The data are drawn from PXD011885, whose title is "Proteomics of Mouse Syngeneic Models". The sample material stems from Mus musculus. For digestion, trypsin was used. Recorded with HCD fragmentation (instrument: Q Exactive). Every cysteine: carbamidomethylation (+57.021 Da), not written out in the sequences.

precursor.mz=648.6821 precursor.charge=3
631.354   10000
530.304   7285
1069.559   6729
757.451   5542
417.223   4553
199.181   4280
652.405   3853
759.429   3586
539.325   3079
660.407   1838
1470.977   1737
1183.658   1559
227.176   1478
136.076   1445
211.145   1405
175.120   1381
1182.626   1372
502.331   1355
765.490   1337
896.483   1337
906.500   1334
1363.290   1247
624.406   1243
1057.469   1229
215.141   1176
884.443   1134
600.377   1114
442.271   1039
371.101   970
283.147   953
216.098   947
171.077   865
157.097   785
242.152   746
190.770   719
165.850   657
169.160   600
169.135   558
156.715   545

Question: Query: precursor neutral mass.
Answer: Mass (neutral) 1943.024 Da, computed as (m/z − 1.00728) × 3.

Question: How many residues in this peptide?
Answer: 17 residues in total.

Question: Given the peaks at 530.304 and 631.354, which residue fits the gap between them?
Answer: The distance between the peaks is 101.050, which fits the residue mass of threonine (T), 101.048.

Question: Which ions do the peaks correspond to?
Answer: 175.12 [y1 +R]; 417.22 [y3 +NQ]; 530.30 [y4 +I]; 631.35 [y5 +T]; 211.15 [b2 +IP]; 539.33 [b5 +LSQ]; 652.41 [b6 +L]; 765.49 [b7 +L]; 1182.63 [b11]; 624.41 [a6]; 199.18 [internal-LL-CO]; 215.14 [internal-LT]; 216.10 [internal-SQ]; 227.18 [internal-LL]; 242.15 [internal-QL]; 442.27 [internal-LSQL]

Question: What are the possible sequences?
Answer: IPLSQLLTSDNMTINQR 0.99

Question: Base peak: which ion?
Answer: The peak at m/z 631.354 is assigned to y5, which represents the last 5 residues (TINQR), charge 1+.

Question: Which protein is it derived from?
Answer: Extended synaptotagmin-2 (Esyt2, Q3TZZ7), residues 542 to 558.

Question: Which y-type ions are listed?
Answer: y1, y3, y4 and y5.

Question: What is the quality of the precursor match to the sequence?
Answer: The error is +5.1 ppm, given a calculated m/z of 648.6788.